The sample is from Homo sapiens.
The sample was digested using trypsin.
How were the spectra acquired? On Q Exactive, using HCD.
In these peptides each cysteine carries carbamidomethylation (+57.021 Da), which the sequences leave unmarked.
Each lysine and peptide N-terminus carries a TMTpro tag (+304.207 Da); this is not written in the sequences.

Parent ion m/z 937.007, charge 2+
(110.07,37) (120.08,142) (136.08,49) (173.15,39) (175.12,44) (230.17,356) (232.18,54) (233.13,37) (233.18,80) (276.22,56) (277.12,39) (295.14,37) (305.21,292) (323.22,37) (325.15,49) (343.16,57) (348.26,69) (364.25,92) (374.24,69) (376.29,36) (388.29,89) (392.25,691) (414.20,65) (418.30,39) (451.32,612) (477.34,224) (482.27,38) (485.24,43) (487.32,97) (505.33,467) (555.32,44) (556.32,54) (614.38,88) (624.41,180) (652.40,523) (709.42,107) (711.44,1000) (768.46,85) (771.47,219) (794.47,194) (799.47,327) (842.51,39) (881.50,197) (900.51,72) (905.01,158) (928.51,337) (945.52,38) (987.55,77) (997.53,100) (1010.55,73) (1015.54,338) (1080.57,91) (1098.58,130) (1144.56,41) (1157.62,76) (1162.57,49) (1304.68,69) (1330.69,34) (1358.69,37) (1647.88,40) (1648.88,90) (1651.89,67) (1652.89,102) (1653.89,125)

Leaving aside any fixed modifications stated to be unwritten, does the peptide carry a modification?
Yes, oxidation on M7.

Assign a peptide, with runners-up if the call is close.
{"SIFFESM[Oxidation]PYK": 0.99}

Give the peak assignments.
451.32 (y1 +K), 614.38 (y2 +Y), 711.44 (y3 +P), 392.25 (b1 +S), 505.33 (b2 +I), 652.40 (b3 +F), 799.47 (b4 +F), 928.51 (b5 +E), 1015.54 (b6 +S), 1162.57 (b7 +M[Oxidation]), 794.47 (y4-CH4SO), 881.50 (y5-CH4SO), 1010.55 (y6-CH4SO), 1157.62 (y7-CH4SO), 1304.68 (y8-CH4SO), 487.32 (b2-H2O), 997.53 (b6-H2O), 1098.58 (b7-CH4SO), 1144.56 (b7-H2O), 1358.69 (b9-CH4SO), 364.25 (a1), 477.34 (a2), 624.41 (a3), 771.47 (a4), 900.51 (a5), 987.55 (a6), 905.01 (parent-CH4SO^2+), 277.12 (internal-FE), 295.14 (internal-FF), 120.08 (imm. F), 136.08 (imm. Y), 305.21 (cleaved tag)

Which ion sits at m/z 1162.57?
It is b7 at m/z 1162.57: the first 7 residues (SIFFESM), charge 1+.